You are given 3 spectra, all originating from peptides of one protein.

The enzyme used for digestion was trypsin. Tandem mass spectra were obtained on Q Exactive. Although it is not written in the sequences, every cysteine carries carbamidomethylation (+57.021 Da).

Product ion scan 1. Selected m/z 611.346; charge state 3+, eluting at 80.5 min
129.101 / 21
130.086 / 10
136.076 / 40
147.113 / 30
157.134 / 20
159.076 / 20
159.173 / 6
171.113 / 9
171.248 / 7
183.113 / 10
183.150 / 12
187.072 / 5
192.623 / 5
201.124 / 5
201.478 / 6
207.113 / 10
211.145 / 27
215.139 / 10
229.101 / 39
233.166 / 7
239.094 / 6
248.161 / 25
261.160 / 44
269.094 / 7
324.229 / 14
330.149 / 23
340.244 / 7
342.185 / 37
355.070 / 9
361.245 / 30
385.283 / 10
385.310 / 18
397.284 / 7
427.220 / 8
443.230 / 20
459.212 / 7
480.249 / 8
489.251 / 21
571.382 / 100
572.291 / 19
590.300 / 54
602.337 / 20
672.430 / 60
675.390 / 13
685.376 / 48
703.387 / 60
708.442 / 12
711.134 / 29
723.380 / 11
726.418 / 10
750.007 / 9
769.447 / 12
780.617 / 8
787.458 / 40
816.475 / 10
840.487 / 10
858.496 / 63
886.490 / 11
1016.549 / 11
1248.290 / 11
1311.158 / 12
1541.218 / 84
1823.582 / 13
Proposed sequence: TPMIFLLSAADTPLLTK
Conf.: secure
Identified fragments:
y1-H2O: 129.101
y1-NH3: 130.086
y1: 147.113
internal-SA: 159.076
a2: 171.113
internal-LS-H2O: 183.113
internal-PL-CO: 183.150
internal-AD: 187.072
internal-LS: 201.124
internal-PL: 211.145
internal-LT: 215.139
internal-PM: 229.101
internal-IF-CO: 233.166
y2: 248.161
internal-IF: 261.160
internal-PLL: 324.229
b3: 330.149
internal-PMI: 342.185
y3: 361.245
internal-DTPL: 427.220
b4: 443.230
internal-PMIF: 489.251
y5: 571.382
b5-H2O: 572.291
b5: 590.300
internal-PMIFL: 602.337
y6: 672.430
a6: 675.390
b6-H2O: 685.376
b6: 703.387
y7-H2O: 769.447
y7: 787.458
b7: 816.475
y8-H2O: 840.487
y8: 858.496

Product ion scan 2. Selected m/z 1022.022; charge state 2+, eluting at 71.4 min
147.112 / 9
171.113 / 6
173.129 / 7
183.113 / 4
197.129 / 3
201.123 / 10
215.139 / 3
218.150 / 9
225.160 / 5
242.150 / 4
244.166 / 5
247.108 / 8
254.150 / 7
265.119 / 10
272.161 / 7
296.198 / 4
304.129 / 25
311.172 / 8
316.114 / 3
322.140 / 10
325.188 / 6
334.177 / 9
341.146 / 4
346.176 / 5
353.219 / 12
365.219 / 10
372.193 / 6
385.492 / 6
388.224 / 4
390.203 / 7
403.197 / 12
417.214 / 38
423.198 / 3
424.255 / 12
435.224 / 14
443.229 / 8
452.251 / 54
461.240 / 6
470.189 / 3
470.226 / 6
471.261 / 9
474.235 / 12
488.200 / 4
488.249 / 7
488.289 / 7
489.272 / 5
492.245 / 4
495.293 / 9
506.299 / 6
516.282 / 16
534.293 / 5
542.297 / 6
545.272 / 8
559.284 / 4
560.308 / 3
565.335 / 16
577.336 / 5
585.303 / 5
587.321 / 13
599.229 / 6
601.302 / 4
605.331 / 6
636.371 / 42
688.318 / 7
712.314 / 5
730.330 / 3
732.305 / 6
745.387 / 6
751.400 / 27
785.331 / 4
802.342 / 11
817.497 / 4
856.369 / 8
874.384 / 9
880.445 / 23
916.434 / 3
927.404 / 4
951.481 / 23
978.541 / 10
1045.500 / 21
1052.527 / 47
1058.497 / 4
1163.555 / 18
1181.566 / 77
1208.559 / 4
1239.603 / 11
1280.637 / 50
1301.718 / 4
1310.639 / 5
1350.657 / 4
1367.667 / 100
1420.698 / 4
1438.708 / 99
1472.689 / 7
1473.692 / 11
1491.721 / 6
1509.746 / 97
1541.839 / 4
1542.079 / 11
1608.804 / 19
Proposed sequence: LGYTVAASVETAEDAISFAK
Conf.: secure
Identified fragments:
y1: 147.112
b2: 171.113
y2-NH3: 201.123
y2: 218.150
internal-VAA: 242.150
internal-YT-H2O: 247.108
internal-TVA-H2O: 254.150
internal-YT: 265.119
internal-TVA: 272.161
internal-GYT-H2O: 304.129
internal-AED: 316.114
internal-GYT: 322.140
b3: 334.177
y3: 365.219
b4-H2O: 417.214
b4: 435.224
y4: 452.251
a5: 506.299
b5-H2O: 516.282
b5: 534.293
y5: 565.335
a6: 577.336
b6-H2O: 587.321
b6: 605.331
y6: 636.371
b8-H2O: 745.387
y7: 751.400
y8: 880.445
y9: 951.481
y10: 1052.527
y11-H2O: 1163.555
y11: 1181.566
y12: 1280.637
y13: 1367.667
y14-H2O: 1420.698
y14: 1438.708
y15-H2O: 1491.721
y15: 1509.746
y16: 1608.804

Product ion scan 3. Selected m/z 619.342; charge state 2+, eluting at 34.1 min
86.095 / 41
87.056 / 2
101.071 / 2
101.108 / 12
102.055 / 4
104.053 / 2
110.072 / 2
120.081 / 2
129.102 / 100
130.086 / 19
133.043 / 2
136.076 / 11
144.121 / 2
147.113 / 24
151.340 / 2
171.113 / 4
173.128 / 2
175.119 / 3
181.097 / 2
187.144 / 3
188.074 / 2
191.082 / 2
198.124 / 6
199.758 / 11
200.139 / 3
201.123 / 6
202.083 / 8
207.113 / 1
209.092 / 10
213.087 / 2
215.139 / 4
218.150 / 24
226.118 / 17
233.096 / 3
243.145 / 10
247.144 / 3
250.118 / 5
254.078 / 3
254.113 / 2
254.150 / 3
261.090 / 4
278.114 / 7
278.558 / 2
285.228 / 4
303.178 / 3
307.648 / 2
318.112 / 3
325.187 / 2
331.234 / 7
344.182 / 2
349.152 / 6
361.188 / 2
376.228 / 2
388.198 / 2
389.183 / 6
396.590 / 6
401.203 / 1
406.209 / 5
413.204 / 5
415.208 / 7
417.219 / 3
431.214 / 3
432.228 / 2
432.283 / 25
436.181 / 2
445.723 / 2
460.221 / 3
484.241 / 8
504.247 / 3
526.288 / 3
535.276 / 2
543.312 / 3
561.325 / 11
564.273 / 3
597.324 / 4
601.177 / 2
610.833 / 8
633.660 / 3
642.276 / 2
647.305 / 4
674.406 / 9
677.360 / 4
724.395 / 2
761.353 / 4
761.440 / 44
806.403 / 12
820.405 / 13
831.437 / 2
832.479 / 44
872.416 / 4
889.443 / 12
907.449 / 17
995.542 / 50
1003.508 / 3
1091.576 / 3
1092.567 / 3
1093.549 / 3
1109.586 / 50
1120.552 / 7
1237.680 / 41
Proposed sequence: KNYASLETLAK
Conf.: secure
Identified fragments:
Imm-L/I: 86.095
Imm-N: 87.056
a1: 101.108
Imm-E: 102.055
y1-H2O: 129.102
y1-NH3: 130.086
Imm-Y: 136.076
y1: 147.113
internal-TL-CO: 187.144
y2-H2O: 200.139
y2-NH3: 201.123
internal-TL: 215.139
y2: 218.150
b2-NH3: 226.118
b2: 243.145
internal-NY-CO: 250.118
internal-NY: 278.114
y3: 331.234
internal-LET: 344.182
internal-NYA: 349.152
b3-H2O: 388.198
b3-NH3: 389.183
internal-ASLE: 401.203
b3: 406.209
internal-SLET: 431.214
y4: 432.283
internal-NYAS: 436.181
b4-NH3: 460.221
y5-H2O: 543.312
y5: 561.325
b5: 564.273
precursor-NH3^2: 610.833
y6: 674.406
b6: 677.360
y7: 761.440
b7: 806.403
y8: 832.479
b8-H2O: 889.443
b8: 907.449
y9: 995.542
b9-NH3: 1003.508
b10: 1091.576
y10-NH3: 1092.567
y10: 1109.586
precursor: 1237.680

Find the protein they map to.
Response regulator (FUT82_13040, A0A0B7GU24, Treponema phagedenis).

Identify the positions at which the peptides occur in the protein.
LGYTVAASVETAEDAISFAK (31-50), TPMIFLLSAADTPLLTK (82-98), KNYASLETLAK (146-156).

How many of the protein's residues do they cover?
covered=48; length=235 residues; coverage=20%